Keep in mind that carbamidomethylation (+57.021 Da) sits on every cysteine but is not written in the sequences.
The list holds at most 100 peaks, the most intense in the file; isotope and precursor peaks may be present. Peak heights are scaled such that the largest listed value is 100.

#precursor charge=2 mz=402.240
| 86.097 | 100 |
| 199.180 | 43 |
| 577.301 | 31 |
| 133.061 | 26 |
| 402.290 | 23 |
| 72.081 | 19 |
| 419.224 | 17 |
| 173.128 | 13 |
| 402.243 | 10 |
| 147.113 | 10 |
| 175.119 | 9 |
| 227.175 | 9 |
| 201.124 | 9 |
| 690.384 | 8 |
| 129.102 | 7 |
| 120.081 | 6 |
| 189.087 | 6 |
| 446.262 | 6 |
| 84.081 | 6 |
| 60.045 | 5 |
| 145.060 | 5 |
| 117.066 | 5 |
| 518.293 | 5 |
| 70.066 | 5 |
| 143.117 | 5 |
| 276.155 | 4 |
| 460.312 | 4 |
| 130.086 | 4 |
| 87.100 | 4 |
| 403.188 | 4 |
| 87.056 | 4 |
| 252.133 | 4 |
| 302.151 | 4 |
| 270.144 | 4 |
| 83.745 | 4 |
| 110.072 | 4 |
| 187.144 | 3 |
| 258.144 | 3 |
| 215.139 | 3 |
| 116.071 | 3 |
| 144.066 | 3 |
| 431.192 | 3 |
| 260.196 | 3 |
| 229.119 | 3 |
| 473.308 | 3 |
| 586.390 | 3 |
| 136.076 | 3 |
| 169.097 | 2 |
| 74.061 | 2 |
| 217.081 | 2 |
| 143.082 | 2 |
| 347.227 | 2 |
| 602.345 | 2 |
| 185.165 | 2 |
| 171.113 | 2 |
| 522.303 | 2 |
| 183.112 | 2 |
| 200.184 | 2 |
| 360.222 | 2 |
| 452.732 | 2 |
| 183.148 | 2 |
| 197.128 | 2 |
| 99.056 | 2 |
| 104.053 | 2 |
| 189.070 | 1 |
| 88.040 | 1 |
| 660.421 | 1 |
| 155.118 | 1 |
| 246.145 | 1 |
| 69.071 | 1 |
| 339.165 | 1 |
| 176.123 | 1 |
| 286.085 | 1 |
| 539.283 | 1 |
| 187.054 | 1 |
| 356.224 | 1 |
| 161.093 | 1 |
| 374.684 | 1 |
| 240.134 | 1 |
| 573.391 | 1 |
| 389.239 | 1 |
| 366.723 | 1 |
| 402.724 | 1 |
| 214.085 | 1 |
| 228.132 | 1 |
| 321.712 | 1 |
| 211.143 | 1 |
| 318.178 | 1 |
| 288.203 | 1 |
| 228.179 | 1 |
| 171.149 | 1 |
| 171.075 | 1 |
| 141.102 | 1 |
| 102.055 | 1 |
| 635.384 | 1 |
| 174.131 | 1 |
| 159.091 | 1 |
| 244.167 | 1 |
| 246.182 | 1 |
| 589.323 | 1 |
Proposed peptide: IIMGLEK (high)
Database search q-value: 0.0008 | Observed mass: 802.465 Da | Stretches of unproven order: none
Identified fragments:
y1	147.113
y2	276.155
y3	389.239
y4	446.262
y5	577.301
y6	690.384
b2	227.175
y1-H2O	129.102
y1-NH3	130.086
y2-H2O	258.144
a2	199.180
internal GL-CO	143.117
internal GL	171.113
internal MG	189.070
internal IMG	302.151
internal MGLE	431.192
immonium K-NH3	84.081
immonium L/I	86.097
immonium E	102.055
immonium M	104.053
immonium L/I iso1	87.100
a2 iso1	200.184
b2 iso1	228.179

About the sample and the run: The sample was obtained from Arabidopsis thaliana. Experimental condition: strain: Col-0; material: root; treatment: biotin 150 µM, 1 h; extract: streptavidin pull-down of biotinylated proteins. Proteolysis: trypsin. What were the spectra measured on? Q Exactive HF. Where isotope peaks gave a fragment's charge, it was converted to its singly charged m/z.